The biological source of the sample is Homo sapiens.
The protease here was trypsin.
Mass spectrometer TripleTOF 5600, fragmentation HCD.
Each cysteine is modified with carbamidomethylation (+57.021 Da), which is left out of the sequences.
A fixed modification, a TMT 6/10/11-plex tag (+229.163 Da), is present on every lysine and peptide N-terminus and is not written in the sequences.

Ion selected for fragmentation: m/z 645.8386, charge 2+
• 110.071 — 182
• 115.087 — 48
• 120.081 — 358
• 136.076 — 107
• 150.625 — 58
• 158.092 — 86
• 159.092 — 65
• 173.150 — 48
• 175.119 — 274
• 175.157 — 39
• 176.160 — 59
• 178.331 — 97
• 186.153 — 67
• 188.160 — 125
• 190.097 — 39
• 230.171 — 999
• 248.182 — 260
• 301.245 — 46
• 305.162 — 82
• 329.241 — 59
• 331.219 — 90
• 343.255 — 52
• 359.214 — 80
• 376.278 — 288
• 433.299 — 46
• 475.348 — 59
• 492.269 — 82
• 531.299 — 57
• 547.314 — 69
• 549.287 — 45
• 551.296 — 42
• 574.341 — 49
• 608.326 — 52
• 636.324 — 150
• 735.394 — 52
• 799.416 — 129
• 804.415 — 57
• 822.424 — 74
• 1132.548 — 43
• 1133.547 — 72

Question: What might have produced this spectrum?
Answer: FN[Deamidated]GSVSFFR 98%

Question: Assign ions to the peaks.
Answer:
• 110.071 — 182 unknown
• 115.087 — 48 unknown
• 120.081 — 358 imm F
• 136.076 — 107 unknown
• 150.625 — 58 unknown
• 158.092 — 86 y1-17
• 159.092 — 65 unknown
• 173.150 — 48 unknown
• 175.119 — 274 y1
• 175.157 — 39 unknown
• 176.160 — 59 unknown
• 178.331 — 97 unknown
• 186.153 — 67 unknown
• 188.160 — 125 unknown
• 190.097 — 39 unknown
• 230.171 — 999 cleaved tag
• 248.182 — 260 unknown
• 301.245 — 46 unknown
• 305.162 — 82 y2-17
• 329.241 — 59 unknown
• 331.219 — 90 unknown
• 343.255 — 52 unknown
• 359.214 — 80 unknown
• 376.278 — 288 unknown
• 433.299 — 46 unknown
• 475.348 — 59 unknown
• 492.269 — 82 b2
• 531.299 — 57 unknown
• 547.314 — 69 unknown
• 549.287 — 45 b3
• 551.296 — 42 unknown
• 574.341 — 49 unknown
• 608.326 — 52 a4
• 636.324 — 150 b4
• 735.394 — 52 b5
• 799.416 — 129 y7
• 804.415 — 57 b6-18
• 822.424 — 74 b6
• 1132.548 — 43 unknown
• 1133.547 — 72 unknown

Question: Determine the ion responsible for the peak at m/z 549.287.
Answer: The ion b3 accounts for m/z 549.287: the first 3 residues (FNG), charge 1+.

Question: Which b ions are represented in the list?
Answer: b2, b3, b4, b5 and b6.

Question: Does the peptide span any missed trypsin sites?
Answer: No, none.

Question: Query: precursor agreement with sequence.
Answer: Against the calculated m/z of 645.8376, the error is +1.5 ppm.